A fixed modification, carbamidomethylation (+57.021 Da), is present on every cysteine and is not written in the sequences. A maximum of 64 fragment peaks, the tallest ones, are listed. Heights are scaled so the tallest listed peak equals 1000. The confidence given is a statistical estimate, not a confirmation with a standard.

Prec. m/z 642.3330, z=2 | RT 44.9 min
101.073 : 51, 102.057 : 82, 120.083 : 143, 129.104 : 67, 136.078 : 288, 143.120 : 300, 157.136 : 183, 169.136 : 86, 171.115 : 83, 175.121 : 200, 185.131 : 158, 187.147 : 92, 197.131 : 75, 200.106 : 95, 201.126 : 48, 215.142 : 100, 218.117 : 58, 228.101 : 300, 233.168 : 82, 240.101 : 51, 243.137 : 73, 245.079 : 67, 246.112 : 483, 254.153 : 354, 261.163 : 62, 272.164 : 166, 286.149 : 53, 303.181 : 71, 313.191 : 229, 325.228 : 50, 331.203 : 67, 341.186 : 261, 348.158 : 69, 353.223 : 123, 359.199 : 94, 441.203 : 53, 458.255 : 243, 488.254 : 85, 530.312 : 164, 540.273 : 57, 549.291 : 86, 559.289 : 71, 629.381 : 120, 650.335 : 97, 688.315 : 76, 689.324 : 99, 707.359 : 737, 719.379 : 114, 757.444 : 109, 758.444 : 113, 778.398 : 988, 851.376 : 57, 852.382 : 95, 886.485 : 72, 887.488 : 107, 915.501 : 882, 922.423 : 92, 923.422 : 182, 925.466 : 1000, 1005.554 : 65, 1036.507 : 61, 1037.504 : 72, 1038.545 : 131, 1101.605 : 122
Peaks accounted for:
y1 175.121
y4 549.291
y5 650.335
y6 707.359
y7 778.398
y8 925.466
y9 1038.545
b3 246.112
b4 359.199
b3-H2O 228.101
b4-H2O 341.186
b5-H2O 488.254
b6-H2O 559.289
a3 218.117
a4 331.203
internal TL-CO 187.147
internal TL-H2O 197.131
internal TL 215.142
internal LF-CO 233.168
internal GTL-H2O 254.153
internal LF 261.163
internal GTL 272.164
Imm-F 120.083
Shortlist:
  SGTLFAGTCTIR, 99%
Molecular formula: C54H90N16O18S
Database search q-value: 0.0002
Protein match: N-acetyldiaminopimelate deacetylase (RAK27_06825, A0AAW9JS69)
Organism: Carnobacterium maltaromaticum
Residues whose order the peaks leave open: S1-T3, C9-I11

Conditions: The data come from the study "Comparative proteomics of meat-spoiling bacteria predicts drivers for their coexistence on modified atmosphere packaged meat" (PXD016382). The peptides result from digestion with trypsin. Fragmentation was carried out by HCD, with Q Exactive HF-X as the instrument.